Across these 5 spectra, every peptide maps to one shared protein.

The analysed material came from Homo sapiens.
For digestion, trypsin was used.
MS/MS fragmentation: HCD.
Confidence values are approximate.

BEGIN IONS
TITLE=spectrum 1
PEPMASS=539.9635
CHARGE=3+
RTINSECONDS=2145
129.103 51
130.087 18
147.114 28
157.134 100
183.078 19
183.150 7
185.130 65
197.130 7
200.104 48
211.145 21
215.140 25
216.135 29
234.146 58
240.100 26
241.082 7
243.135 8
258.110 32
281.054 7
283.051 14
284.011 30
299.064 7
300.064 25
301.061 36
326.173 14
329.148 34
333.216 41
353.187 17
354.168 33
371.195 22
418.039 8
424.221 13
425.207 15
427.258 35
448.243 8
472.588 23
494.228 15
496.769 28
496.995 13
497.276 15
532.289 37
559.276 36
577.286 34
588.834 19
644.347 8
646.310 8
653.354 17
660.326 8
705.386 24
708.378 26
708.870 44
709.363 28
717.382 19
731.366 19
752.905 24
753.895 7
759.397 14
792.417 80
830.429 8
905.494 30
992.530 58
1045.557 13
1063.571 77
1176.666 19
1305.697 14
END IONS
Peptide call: IAQEIASLSKEDVSK
Conf.: 0.99
Peak assignments: 129.103 y1-H2O; 130.087 y1-NH3; 147.114 y1; 157.134 a2; 185.130 b2; 200.104 int(AQ); 215.140 int(EI-CO); 216.135 y2-H2O; 234.146 y2; 240.100 int(QE-H2O); 243.135 int(EI); 258.110 int(QE); 329.148 int(AQE); 333.216 y3; 353.187 int(QEI-H2O); 371.195 int(QEI); 424.221 b4-H2O; 425.207 b4-NH3; 448.243 y4; 496.769 y9^2; 532.289 y10^2; 559.276 y5-H2O; 577.286 y5; 588.834 y11^2; 644.347 y12-H2O^2; 653.354 y12^2; 705.386 y6; 708.378 y13-H2O^2; 708.870 y13-NH3^2; 717.382 y13^2; 752.905 y14^2; 792.417 y7; 905.494 y8; 992.530 y9; 1045.557 y10-H2O; 1063.571 y10; 1176.666 y11; 1305.697 y12

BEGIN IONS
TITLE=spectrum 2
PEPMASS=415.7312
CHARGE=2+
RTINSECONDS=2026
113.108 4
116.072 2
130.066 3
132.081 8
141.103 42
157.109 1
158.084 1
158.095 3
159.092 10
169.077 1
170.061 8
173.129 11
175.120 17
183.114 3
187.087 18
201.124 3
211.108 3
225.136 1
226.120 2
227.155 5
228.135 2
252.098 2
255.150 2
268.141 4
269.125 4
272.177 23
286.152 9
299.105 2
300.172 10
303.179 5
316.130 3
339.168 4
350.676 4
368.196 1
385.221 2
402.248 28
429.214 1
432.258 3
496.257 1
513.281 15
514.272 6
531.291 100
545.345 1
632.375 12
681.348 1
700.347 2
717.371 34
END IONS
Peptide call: LWEVQR
Conf.: 0.99
Peak assignments: 157.109 y1-H2O; 158.095 y1-NH3; 159.092 imm W; 175.120 y1; 228.135 int(VQ); 272.177 a2; 286.152 y2-NH3; 300.172 b2; 303.179 y2; 316.130 int(WE); 350.676 y5-NH3^2; 385.221 y3-NH3; 402.248 y3; 429.214 b3; 513.281 y4-H2O; 531.291 y4; 700.347 y5-NH3; 717.371 y5

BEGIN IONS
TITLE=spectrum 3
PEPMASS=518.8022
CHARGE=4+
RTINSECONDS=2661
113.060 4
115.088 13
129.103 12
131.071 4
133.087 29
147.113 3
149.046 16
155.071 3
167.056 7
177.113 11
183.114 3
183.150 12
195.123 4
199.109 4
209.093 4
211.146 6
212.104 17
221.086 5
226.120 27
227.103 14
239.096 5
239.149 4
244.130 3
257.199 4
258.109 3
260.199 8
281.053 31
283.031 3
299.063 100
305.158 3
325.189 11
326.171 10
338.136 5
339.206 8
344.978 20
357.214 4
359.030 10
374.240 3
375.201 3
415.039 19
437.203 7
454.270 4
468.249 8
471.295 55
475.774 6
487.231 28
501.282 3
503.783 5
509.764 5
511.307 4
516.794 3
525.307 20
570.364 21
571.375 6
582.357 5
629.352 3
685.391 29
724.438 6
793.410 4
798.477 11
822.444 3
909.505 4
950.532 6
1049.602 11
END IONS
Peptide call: KKPIQEPEVPQIDVPNLK
Conf.: 0.99
Peak assignments: 129.103 b2^2; 147.113 y1; 257.199 b2; 260.199 y2; 325.189 int(VPQ); 326.171 int(PEV); 339.206 int(PIQ); 357.214 y3-NH3; 374.240 y3; 454.270 y4-NH3; 468.249 int(PIQE); 471.295 y4; 475.774 b8^2; 503.783 y9-NH3^2; 516.794 b9-NH3^2; 525.307 b9^2; 570.364 y5; 629.352 b11-NH3^2; 685.391 y6; 724.438 b6; 798.477 y7; 909.505 y8-NH3; 950.532 b8; 1049.602 b9

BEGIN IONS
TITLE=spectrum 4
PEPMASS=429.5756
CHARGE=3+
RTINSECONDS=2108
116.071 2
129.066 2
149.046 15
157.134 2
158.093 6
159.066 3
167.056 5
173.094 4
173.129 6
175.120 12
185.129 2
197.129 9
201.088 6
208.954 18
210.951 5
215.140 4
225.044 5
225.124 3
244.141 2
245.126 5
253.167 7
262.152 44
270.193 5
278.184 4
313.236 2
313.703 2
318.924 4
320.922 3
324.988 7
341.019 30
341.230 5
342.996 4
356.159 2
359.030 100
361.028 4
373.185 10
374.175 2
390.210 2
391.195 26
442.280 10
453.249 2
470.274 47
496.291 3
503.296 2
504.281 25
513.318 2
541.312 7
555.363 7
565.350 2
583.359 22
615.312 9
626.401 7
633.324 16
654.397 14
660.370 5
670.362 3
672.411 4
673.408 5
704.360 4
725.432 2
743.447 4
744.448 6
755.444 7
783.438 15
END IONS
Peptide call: LRAEIAEIQ[Deamidated]SR
Conf.: 0.99
Peak assignments: 157.134 int(IA-CO); 158.093 y1-NH3; 173.094 int(AE-CO); 175.120 y1; 185.129 int(IA); 201.088 int(AE); 244.141 y2-H2O; 245.126 y2-NH3; 253.167 b2-NH3; 262.152 y2; 270.193 b2; 313.236 a3; 341.230 b3; 373.185 y3-H2O; 391.195 y3; 442.280 a4; 453.249 b4-NH3; 470.274 b4; 504.281 y4; 555.363 a5; 565.350 b5-H2O; 583.359 b5; 615.312 y5-H2O; 626.401 a6; 633.324 y5; 654.397 b6; 704.360 y6; 755.444 a7; 783.438 b7

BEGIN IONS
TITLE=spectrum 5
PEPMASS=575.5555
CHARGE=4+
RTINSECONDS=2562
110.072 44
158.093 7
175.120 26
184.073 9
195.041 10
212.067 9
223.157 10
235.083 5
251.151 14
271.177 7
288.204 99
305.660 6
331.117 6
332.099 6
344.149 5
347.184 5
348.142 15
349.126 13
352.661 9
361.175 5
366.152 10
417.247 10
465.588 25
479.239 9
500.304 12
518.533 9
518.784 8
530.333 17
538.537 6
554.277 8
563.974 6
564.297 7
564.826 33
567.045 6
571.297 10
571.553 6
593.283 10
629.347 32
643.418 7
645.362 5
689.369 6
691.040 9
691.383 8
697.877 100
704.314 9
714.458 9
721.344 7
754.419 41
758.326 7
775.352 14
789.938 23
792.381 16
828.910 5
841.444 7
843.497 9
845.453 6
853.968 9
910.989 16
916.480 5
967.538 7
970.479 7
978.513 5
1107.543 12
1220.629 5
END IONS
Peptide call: NNHLNQAIHEEREAIIELR
Conf.: 0.99
Peak assignments: 110.072 imm H; 158.093 y1-NH3; 175.120 y1; 212.067 b2-NH3; 223.157 int(HL-CO); 251.151 int(HL); 271.177 y2-NH3; 288.204 y2; 348.142 b3-H2O; 349.126 b3-NH3; 352.661 b6-NH3^2; 361.175 b6^2; 366.152 b3; 417.247 y3; 465.588 y11^3; 479.239 b4; 500.304 y8^2; 518.533 y17^4; 518.784 y17^4 iso1; 530.333 y4; 564.826 y9^2; 571.297 precursor-NH3^4; 571.553 precursor-NH3^4 iso1; 593.283 b5; 629.347 y10^2; 643.418 y5; 645.362 y16^3; 689.369 y11-NH3^2; 691.040 y17^3; 697.877 y11^2; 704.314 b6-NH3; 714.458 y6; 721.344 b6; 754.419 y12^2; 775.352 b7-NH3; 789.938 y13^2; 792.381 b7; 843.497 y7; 845.453 y14-NH3^2; 853.968 y14^2; 910.989 y15^2; 967.538 y16^2

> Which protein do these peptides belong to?
RalA-binding protein 1 (RALBP1, Q15311).

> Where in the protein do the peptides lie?
KKPIQEPEVPQIDVPNLK (170-187), LWEVQR (429-434), IAQEIASLSKEDVSK (455-469), LRAEIAEIQSR (517-527), NNHLNQAIHEEREAIIELR (570-588).

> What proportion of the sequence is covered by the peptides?
The coverage comes to 69 of 655 residues, or 11%.